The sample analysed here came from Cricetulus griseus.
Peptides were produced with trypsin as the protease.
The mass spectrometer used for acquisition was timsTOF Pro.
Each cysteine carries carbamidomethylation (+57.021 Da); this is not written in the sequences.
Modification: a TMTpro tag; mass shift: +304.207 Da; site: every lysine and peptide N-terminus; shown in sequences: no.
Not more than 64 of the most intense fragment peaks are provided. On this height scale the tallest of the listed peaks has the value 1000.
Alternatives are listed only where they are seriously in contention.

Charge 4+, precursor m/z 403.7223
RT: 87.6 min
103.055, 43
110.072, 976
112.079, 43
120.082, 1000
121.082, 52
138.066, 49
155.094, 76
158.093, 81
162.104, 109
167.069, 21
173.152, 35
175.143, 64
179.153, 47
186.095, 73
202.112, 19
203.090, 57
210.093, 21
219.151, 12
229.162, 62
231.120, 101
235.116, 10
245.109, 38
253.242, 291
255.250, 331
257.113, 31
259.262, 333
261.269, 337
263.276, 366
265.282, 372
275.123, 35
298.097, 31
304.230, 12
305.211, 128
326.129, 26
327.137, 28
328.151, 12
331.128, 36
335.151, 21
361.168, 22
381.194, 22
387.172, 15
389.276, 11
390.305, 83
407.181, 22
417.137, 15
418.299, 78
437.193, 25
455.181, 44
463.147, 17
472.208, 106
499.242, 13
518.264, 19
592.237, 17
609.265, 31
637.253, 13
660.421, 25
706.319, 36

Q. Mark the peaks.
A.
110.072,H immonium
120.082,F immonium
158.093,y1-NH3
275.123,internal-HH
298.097,internal-HC
335.151,y2
361.168,y8(3+)
390.305,a1
418.299,b1
455.181,y3-NH3
472.208,y3
592.237,y4-NH3
609.265,y4
660.421,b3
706.319,y5

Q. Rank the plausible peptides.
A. LLEFVPHHCR [confident, 99%]